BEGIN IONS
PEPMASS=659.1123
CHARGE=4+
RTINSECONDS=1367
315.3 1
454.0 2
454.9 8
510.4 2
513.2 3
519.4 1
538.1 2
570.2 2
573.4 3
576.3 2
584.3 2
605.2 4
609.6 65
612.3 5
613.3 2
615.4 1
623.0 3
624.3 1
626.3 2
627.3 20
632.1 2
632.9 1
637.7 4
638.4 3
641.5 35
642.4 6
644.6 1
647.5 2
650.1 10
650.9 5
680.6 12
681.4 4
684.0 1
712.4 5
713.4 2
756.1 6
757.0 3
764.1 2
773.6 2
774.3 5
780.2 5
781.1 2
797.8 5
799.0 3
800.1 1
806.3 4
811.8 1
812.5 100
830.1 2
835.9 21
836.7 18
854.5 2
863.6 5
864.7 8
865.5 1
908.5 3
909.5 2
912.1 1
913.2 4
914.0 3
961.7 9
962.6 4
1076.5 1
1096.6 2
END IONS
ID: KAPASEKPPPAAEPPKEPAKPAEAPK
Confidence: 99%
Molecular formula: C119H193N31O36
Calculated monoisotopic mass: 2632.4225 Da
Precursor mass error: -0.9 ppm
Bond coverage: 8 of 25
Source protein: Dihydrolipoyllysine-residue succinyltransferase component of 2-oxoglutarate dehydrogenase complex, mitochondrial (CGI_10022027, K1RJ48)
Location: 87-112
Species: Magallana gigas
Precursor neutral mass: 2632.420 Da
Order not shown by the fragments: P3-K7, P10-E13, P14-E17, P18-K20, P21-K26
Annotation:
| m/z | ion |
|---|---|
| 612.3 | y6 |
| 908.5 | y9 +PAK |
| 454.9 | y9++ |
| 680.6 | y13++ |
| 864.7 | y17++ |
| 913.2 | y18++ +P |
| 961.7 | y19++ +P |
| 641.5 | y19+++ |
| 812.5 | y24+++ |
| 835.9 | y25+++ +A |
| 712.4 | b7 |
| 863.6 | b17++ |
| 613.3 | y6 M+1 |
| 713.4 | b7 M+1 |
| 909.5 | y9 M+1 |

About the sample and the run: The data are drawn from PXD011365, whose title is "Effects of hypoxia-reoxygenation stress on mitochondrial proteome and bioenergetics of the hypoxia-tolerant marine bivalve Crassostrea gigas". Taxon: Magallana gigas. Conditions of this sample: material: gill mitochondria; extract: phosphoprotein-enriched mitochondrial proteins. Digest: trypsin. The peptide ions were fragmented by CID. Fragment masses are of low resolution, good to about 0.5 m/z.